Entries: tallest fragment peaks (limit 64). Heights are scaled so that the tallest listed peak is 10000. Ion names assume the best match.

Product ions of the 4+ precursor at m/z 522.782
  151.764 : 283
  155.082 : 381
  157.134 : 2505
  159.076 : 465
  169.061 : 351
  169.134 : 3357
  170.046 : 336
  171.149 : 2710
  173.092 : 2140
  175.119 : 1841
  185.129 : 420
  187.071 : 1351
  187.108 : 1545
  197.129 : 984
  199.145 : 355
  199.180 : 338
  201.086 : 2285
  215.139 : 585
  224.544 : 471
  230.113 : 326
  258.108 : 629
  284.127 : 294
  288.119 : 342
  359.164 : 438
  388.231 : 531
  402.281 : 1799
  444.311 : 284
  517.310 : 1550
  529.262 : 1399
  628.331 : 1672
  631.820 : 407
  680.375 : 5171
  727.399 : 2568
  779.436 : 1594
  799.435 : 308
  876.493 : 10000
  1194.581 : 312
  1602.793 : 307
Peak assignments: 876.493 -> y7 | 680.375 -> y5 | 169.134 -> internal PV-CO | 171.149 -> a2 | 727.399 -> b7 | 201.086 -> internal AE | 173.092 -> internal AE-CO | 175.119 -> y1 | 402.281 -> y3 | 779.436 -> y6 | 517.310 -> y4 | 187.071 -> internal EG | 197.129 -> internal PV | 258.108 -> internal AEG | 159.076 -> internal EG-CO | 631.820 -> y11^2 | 199.145 -> b2 | 169.061 -> internal EG-H2O | 284.127 -> internal GEP
Best match: VVKEGVDVAEGEPVYDKVR
Conf.: 98%
Modifications: none; Molecular formula: C92H150N24O31; Explained intensity: 76%; Order not shown by the fragments: K3-D7, A9-E12, K17-V18

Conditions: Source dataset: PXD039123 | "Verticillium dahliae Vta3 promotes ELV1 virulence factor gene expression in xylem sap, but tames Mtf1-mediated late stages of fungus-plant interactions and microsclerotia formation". Taxonomy: Verticillium dahliae JR2. Recorded for this sample: strain: JR2; material: mycelium; medium: potato dextrose medium; time: 5 days growth; extract: GFP-Trap pull-down eluate. Protease used: trypsin. What were the spectra measured on? Q Exactive HF. Fragments with a clear isotope pattern were recalculated as singly charged ions.